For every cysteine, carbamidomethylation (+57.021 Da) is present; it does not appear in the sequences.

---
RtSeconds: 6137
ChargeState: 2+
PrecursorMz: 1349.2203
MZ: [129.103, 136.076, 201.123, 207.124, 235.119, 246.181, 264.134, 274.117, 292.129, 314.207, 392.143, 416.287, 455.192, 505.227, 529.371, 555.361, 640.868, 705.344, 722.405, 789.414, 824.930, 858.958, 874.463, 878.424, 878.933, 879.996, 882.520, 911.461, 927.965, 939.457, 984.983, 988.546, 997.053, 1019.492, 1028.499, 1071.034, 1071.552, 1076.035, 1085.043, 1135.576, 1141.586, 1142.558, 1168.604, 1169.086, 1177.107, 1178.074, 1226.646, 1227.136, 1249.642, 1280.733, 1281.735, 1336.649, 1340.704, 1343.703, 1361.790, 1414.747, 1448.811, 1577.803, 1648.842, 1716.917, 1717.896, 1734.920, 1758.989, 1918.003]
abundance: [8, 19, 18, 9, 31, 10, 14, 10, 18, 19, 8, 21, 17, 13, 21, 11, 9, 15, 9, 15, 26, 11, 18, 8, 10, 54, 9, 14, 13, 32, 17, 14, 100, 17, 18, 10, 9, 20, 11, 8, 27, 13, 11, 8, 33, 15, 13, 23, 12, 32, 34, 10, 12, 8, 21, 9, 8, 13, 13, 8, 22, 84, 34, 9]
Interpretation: SIIFEDPHPVNSPHANVNSILAVVK
Reliability: almost certain, 99%
Next best: nothing close
Elemental formula: C122H193N33O36; Monoisotopic mass: 2696.4286 Da; Precursor error: -0.9 ppm; Share of listed intensity explained: 56%; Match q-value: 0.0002; Species: Tenebrio molitor; Neutral mass: 2696.426 Da; Order not fixed by the main ion series: S1-I2, F4-D6, P7-H8, P9-V10, P13-N16, V24-K25
Annotated peaks: y2 = 246.181; y4 = 416.287; y5 = 529.371; y13 = 1361.790; y14 = 1448.811; y17 = 1758.989; y17^2+ = 879.996; y19^2+ = 997.053; b2 = 201.123; b3 = 314.207; b6 = 705.344; b8 = 939.457; b10 = 1135.576; b12 = 1336.649; b16^2+ = 878.424; b17^2+ = 927.965; b18^2+ = 984.983; b19^2+ = 1028.499; b20^2+ = 1085.043; b21^2+ = 1141.586; b22^2+ = 1177.107; b23^2+ = 1226.646; y1-H2O = 129.103; y19-NH3^2+ = 988.546; b19-H2O^2+ = 1019.492; b20-H2O^2+ = 1076.035; a8 = 911.461; precursor-NH3^2+ = 1340.704; internal PH-CO = 207.124; internal PH = 235.119; internal FED = 392.143; internal IFED = 505.227; b16^2+ iso1 = 878.933

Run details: Sample: Tenebrio molitor. The study profiles the proteomes of adult yellow mealworm gonads to follow reproductive ageing. Ovaries and testes were taken from one eclosion cohort at 1, 20 and 50 days after eclosion: newly emerged adults, peak oviposition and post-peak. Sample details: material: ovary; time: 1 days post-eclosion. The digestion used trypsin. The mass spectrometer used was Q Exactive HF, with HCD as the fragmentation method.